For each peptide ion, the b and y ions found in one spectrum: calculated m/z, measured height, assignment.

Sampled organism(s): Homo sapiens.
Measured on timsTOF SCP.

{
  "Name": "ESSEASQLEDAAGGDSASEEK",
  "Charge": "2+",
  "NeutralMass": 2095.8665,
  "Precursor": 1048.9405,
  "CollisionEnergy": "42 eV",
  "msms": [[304.114, 44, "b3"], [492.230, 50, "y4"], [591.226, 25, "b6"], [719.284, 22, "b7"], [765.326, 54, "y7"], [879.369, 50, "y9"], [961.411, 47, "b9"], [1076.438, 100, "b10"]]
}

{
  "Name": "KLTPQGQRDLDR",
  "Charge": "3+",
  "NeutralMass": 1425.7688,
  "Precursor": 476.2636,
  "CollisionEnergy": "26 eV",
  "msms": [[242.186, 14, "b2"], [290.146, 18, "y2"], [343.234, 18, "b3"], [401.712, 16, "y6^2"], [403.230, 17, "y3"], [430.223, 27, "y7^2"], [512.780, 16, "b9^2"], [518.257, 12, "y4"], [542.778, 64, "y9^2"], [593.302, 76, "y10^2"], [625.367, 16, "b6"], [626.836, 15, "b11^2"], [649.844, 100, "y11^2"], [987.497, 14, "y8"]]
}

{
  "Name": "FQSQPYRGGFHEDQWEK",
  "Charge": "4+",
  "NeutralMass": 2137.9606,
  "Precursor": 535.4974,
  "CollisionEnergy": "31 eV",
  "msms": [[276.134, 10, "b2"], [276.155, 78, "y2"], [363.166, 73, "b3"], [462.235, 72, "y3"], [486.215, 90, "y7^2"], [588.259, 96, "y9^2"], [590.293, 61, "y4"], [616.770, 70, "y10^2"], [705.320, 16, "y5"], [717.831, 81, "b12^2"], [775.345, 47, "b13^2"], [776.352, 40, "y12^2"], [824.879, 95, "y13^2"], [834.363, 81, "y6"], [932.414, 17, "b15^2"], [932.424, 100, "y15^2"], [971.422, 49, "y7"]]
}

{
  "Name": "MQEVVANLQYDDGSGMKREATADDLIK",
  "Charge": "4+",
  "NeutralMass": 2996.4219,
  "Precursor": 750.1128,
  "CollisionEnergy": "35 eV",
  "msms": [[260.106, 23, "b2"], [373.281, 38, "y3"], [389.149, 74, "b3"], [488.217, 52, "b4"], [488.308, 35, "y4"], [587.286, 100, "b5"], [658.323, 59, "b6"], [724.382, 6, "y13^2"], [767.898, 37, "y14^2"], [772.366, 60, "b7"], [796.409, 48, "y15^2"], [853.923, 74, "y16^2"], [885.450, 24, "b8"], [911.436, 58, "y17^2"], [992.968, 68, "y18^2"], [1056.997, 52, "y19^2"], [1112.012, 32, "b20^2"], [1113.539, 64, "y20^2"], [1170.560, 35, "y21^2"], [1206.079, 31, "y22^2"]]
}

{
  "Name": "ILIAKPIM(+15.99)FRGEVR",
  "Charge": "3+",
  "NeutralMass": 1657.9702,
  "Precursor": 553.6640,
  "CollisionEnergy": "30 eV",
  "msms": [[227.175, 39, "b2"], [274.187, 23, "y2"], [340.259, 56, "b3"], [460.251, 15, "y4"], [560.800, 100, "y9^2"], [624.848, 74, "y10^2"], [628.881, 67, "b11^2"], [660.366, 75, "y11^2"], [716.908, 73, "y12^2"], [773.450, 41, "y13^2"]]
}

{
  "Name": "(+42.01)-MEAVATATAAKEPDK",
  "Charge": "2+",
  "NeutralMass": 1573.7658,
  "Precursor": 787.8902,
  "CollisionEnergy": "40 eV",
  "msms": [[303.101, 97, "b2"], [359.193, 37, "y3"], [374.138, 85, "b3"], [473.206, 100, "b4"], [488.235, 50, "y4"], [544.244, 78, "b5"], [616.330, 59, "y5"], [645.291, 29, "b6"], [687.367, 60, "y6"], [758.404, 40, "y7"], [859.452, 40, "y8"], [930.489, 72, "y9"], [1031.537, 81, "y10"], [1102.574, 29, "y11"], [1201.642, 30, "y12"], [1272.679, 23, "y13"]]
}

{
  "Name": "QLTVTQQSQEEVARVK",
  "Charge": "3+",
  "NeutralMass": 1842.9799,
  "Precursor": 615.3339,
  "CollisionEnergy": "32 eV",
  "msms": [[286.698, 93, "y5^2"], [402.282, 86, "y3"], [415.740, 60, "y7^2"], [473.319, 47, "y4"], [572.388, 59, "y5"], [587.315, 47, "y10^2"], [651.344, 76, "y11^2"], [671.372, 33, "b6"], [701.430, 49, "y6"], [701.868, 100, "y12^2"], [751.402, 57, "y13^2"], [801.926, 60, "y14^2"], [830.473, 26, "y7"], [858.468, 42, "y15^2"], [886.463, 10, "b8"], [958.532, 33, "y8"], [1045.564, 32, "y9"], [1173.622, 42, "y10"]]
}

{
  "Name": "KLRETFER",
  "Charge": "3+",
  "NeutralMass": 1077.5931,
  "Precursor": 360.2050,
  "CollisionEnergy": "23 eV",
  "msms": [[304.162, 18, "y2"], [419.214, 23, "y6^2"], [451.230, 21, "y3"], [475.756, 100, "y7^2"], [527.330, 10, "b4"], [552.278, 15, "y4"], [681.320, 31, "y5"]]
}

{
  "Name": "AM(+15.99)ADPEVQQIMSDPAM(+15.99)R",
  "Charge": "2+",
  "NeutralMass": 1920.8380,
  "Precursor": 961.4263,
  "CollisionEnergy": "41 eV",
  "msms": [[219.080, 66, "b2"], [290.117, 42, "b3"], [322.154, 66, "y2"], [405.144, 100, "b4"], [490.244, 96, "y4"], [605.271, 70, "y5"], [631.239, 90, "b6"], [692.303, 87, "y6"], [730.308, 91, "b7"], [823.344, 90, "y7"], [858.366, 72, "b8"], [936.428, 47, "y8"], [986.425, 19, "b9"], [1064.486, 66, "y9"], [1099.509, 61, "b10"], [1192.545, 21, "y10"], [1291.613, 68, "y11"], [1317.581, 32, "b12"], [1432.608, 50, "b13"]]
}

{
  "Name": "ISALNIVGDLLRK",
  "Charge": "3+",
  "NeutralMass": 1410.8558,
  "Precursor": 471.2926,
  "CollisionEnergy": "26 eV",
  "msms": [[272.160, 28, "b3"], [351.219, 47, "y6^2"], [499.287, 35, "b5"], [514.317, 41, "y9^2"], [529.382, 38, "y4"], [570.859, 63, "y10^2"], [606.377, 58, "y11^2"], [612.372, 21, "b6"], [644.409, 36, "y5"], [649.893, 100, "y12^2"], [701.430, 35, "y6"], [800.499, 37, "y7"], [913.583, 18, "y8"], [1027.626, 33, "y9"]]
}